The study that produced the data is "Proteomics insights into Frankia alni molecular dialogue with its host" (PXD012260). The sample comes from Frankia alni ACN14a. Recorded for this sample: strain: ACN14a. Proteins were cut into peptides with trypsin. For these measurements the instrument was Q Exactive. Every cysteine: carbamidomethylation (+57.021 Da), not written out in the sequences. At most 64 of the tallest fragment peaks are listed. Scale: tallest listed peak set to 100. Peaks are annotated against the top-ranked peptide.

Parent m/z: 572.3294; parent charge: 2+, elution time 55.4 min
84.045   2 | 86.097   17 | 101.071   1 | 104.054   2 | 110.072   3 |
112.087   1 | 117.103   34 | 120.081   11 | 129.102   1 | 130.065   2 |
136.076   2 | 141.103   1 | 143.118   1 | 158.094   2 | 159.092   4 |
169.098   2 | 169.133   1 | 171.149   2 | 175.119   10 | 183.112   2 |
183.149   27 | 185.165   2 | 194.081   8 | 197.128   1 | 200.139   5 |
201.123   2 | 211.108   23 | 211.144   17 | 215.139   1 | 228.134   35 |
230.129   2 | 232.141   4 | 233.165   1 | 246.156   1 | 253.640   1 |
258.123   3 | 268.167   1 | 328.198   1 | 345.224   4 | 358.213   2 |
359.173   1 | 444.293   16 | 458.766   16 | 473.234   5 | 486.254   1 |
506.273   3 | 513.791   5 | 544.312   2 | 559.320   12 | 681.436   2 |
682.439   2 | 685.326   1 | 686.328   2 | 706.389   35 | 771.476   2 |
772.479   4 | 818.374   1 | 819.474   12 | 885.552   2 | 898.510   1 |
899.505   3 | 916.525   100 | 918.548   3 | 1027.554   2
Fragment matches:
mz,ion
916.525,y8
228.134,b2
706.389,y6
183.149,PL-28 internal
211.108,b2-17
86.097,imm(L/I)
211.144,PL internal
444.293,y4
458.766,y8(2+)
819.474,y7
559.320,y5
120.081,imm(F)
175.119,y1
200.139,a2
513.791,y9-18(2+)
345.224,y3
232.141,y2
899.505,y8-17
358.213,PLF internal
84.045,imm(Q-17)
1027.554,y9-17
158.094,y1-17
112.087,imm(R-17)
898.510,y8-18
101.071,imm(Q)
328.198,y3-17
Candidate: VQPLFDVLGR (prob. 99%)
PTMs: none; Elemental formula: C53H86N14O14; Error: -0.5 ppm; Share of listed intensity explained: 76%; Bonds covered: 8 of 9; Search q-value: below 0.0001; Protein's organism: Frankia alni; Measured neutral mass: 1142.644 Da